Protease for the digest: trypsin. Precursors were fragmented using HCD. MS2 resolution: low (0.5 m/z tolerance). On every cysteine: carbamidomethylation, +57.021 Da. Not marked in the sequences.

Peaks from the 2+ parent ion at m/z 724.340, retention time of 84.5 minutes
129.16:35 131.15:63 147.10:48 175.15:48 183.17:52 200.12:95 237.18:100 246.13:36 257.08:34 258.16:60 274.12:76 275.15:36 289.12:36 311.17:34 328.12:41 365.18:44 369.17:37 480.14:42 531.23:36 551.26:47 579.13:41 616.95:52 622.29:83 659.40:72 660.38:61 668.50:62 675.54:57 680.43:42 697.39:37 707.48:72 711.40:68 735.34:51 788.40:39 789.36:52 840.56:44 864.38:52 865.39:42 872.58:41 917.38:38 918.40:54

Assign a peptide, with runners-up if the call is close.
1. LCQEEEEEILR (almost certain, 99%)

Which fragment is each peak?
175.15 -> y1; 659.40 -> y5; 788.40 -> y6; 917.38 -> y7; 274.12 -> b2; 531.23 -> b4; 789.36 -> b6; 918.40 -> b7; 246.13 -> a2